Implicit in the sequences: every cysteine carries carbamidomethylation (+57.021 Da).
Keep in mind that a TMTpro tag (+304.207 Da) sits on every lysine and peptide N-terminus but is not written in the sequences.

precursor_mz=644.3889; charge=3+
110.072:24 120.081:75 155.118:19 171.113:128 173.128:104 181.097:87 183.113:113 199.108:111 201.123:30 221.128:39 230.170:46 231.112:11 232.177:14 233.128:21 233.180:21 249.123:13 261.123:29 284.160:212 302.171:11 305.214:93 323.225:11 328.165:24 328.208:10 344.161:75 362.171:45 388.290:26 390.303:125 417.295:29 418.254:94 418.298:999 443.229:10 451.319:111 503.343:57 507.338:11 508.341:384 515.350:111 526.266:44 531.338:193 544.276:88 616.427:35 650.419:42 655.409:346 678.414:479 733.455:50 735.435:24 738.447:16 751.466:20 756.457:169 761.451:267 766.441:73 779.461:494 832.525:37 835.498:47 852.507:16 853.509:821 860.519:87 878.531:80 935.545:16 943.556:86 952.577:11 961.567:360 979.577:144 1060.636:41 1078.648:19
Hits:
* IPYTVTVPTFGK 99%
Calculated mass: 1930.1425 Da | Explained intensity: 87% | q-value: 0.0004 | Protein: Apolipoprotein B-100 (APOB, A0A9F3QUS3) | Protein positions: 2721-2732 | Species: Python bivittatus | Order not fixed by the main ion series: none
Fragment ions:
110.072 24 ?
120.081 75 F immonium
155.118 19 ?
171.113 128 internal PT-CO
173.128 104 internal TV-CO
181.097 87 internal PT-H2O
183.113 113 internal TV-H2O
199.108 111 internal PT
201.123 30 internal TV
221.128 39 internal TF-CO
230.170 46 ?
231.112 11 internal TF-H2O
232.177 14 ?
233.128 21 internal PY-CO
233.180 21 ?
249.123 13 internal TF
261.123 29 internal PY
284.160 212 internal TVT-H2O
302.171 11 internal TVT
305.214 93 cleaved tag
323.225 11 ?
328.165 24 ?
328.208 10 y3++
344.161 75 internal PYT-H2O
362.171 45 internal PYT
388.290 26 ?
390.303 125 a1
417.295 29 ?
418.254 94 y5-H2O++
418.298 999 b1
443.229 10 ?
451.319 111 y1
503.343 57 ?
507.338 11 ?
508.341 384 y2
515.350 111 b2
526.266 44 ?
531.338 193 ?
544.276 88 ?
616.427 35 ?
650.419 42 a3
655.409 346 y3
678.414 479 b3
733.455 50 ?
735.435 24 ?
738.447 16 y4-H2O
751.466 20 a4
756.457 169 y4
761.451 267 b4-H2O
766.441 73 ?
779.461 494 b4
832.525 37 ?
835.498 47 y5-H2O
852.507 16 ?
853.509 821 y5
860.519 87 b5-H2O
878.531 80 b5
935.545 16 y6-NH3
943.556 86 ?
952.577 11 y6
961.567 360 b6-H2O
979.577 144 b6
1060.636 41 b7-H2O
1078.648 19 b7

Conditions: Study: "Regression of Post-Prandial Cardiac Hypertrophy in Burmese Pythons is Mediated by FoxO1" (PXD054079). Sampled organism(s): Python bivittatus. Recorded for this sample: material: heart ventricle tissue; mixed: pooled feeding timepoints (TMT multiplex). The peptides come from proteins digested with trypsin. Recorded on Q Exactive HF-X. Fragments with a clear isotope pattern were recalculated as singly charged ions.